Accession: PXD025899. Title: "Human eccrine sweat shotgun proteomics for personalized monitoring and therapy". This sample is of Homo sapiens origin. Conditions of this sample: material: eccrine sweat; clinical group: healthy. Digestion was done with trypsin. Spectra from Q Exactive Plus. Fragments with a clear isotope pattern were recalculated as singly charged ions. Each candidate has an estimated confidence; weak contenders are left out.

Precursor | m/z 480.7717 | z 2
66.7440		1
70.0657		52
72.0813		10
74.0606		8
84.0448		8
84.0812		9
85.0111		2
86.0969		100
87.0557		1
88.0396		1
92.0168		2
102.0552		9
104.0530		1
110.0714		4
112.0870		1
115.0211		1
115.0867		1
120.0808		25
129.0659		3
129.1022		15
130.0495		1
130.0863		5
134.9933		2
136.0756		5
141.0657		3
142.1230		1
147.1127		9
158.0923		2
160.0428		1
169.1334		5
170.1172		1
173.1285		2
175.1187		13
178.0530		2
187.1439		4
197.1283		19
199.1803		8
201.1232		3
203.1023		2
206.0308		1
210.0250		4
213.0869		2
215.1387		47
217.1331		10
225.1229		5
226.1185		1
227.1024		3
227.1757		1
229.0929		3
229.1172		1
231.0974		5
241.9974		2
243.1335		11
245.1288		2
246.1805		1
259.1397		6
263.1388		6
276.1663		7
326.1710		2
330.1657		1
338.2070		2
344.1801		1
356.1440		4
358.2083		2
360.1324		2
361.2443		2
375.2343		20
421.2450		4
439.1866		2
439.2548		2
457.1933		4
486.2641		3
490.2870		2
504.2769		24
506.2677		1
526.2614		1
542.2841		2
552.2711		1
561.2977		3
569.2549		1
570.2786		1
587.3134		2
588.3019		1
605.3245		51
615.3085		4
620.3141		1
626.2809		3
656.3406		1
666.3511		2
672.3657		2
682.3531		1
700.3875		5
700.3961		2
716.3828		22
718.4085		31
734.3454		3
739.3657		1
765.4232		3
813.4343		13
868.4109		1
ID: ELLTEVTR
Match probability: 99%
Not ruled out: n/a
Chemical formula: C41H73N11O15
Theoretical neutral mass: 959.5288 Da
Mass error: +0.1 ppm
Bond coverage: 6 of 7
Protein: Caspase-14 (CASP14, P31944)
Precursor neutral mass: 959.529 Da
Peptide ends: one end was not made by the enzyme
Order taken from the database: E1-L2
Identified fragments: {"y1": 175.12, "y2": 276.17, "y3": 375.23, "y4": 504.28, "y5": 605.32, "y6": 718.41, "b2": 243.13, "y1-NH3": 158.09, "y2-NH3": 259.14, "y3-NH3": 358.21, "y4-H2O": 486.26, "y5-H2O": 587.31, "y5-NH3": 588.30, "y6-H2O": 700.40, "b2-H2O": 225.12, "b3-H2O": 338.21, "b4-H2O": 439.25, "a1": 102.06, "a2": 215.14, "internal-VT-CO": 173.13, "internal-LL-CO": 199.18, "internal-VT": 201.12, "internal-TE-CO": 203.10, "internal-TE-H2O": 213.09, "internal-LL": 227.18, "internal-EV": 229.12, "internal-TE": 231.10, "internal-LTE-H2O": 326.17, "internal-TEV": 330.17, "internal-LTE": 344.18, "imm V": 72.08, "imm T": 74.06, "imm E-H2O": 84.04, "imm L/I": 86.10, "imm R-NH3": 112.09}